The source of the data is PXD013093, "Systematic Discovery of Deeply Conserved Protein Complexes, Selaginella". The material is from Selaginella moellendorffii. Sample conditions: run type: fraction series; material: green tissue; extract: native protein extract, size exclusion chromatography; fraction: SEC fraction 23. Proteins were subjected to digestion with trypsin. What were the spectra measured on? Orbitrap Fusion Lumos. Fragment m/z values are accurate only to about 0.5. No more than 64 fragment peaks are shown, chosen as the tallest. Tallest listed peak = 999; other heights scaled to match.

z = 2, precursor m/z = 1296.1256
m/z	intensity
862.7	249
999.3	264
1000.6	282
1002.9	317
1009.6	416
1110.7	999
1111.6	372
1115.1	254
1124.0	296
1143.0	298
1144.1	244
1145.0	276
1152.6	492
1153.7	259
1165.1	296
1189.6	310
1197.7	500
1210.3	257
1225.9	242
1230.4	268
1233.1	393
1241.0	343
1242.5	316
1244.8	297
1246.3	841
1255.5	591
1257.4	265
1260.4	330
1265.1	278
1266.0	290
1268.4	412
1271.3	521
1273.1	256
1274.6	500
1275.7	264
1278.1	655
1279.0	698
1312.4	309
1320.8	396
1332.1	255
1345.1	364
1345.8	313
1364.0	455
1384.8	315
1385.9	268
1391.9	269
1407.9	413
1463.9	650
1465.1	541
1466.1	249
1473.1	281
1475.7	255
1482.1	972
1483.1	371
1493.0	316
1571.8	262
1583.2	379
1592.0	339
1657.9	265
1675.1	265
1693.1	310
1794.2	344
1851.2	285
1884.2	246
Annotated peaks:
m/z 1000.6: y11
m/z 1384.8: y15
m/z 1482.1: y16
m/z 1583.2: y17
m/z 1009.6: b9
m/z 1110.7: b10
m/z 1364.0: b13
m/z 1493.0: b14
m/z 1592.0: b15
m/z 1693.1: b16
m/z 1794.2: b17
m/z 1851.2: b18
m/z 1230.4: b25(2+)
m/z 862.7: b8-H2O
m/z 1675.1: b16-H2O
m/z 1111.6: b10+i
m/z 1385.9: y15+i
m/z 1483.1: y16+i
Peptide matches:
- TPGHPENFETPGVEVTTGPLGQGVGN	probable
Modifications: none
Chemical formula: C112H171N31O40
Calculated monoisotopic mass: 2590.2300 Da
Precursor error: +2.6 ppm
Matched intensity: 30%
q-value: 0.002
Precursor neutral mass: 2590.237 Da
Termini: one end was not made by the enzyme
Residues whose order the peaks leave open: T1-E9, G12-V13, P19-G25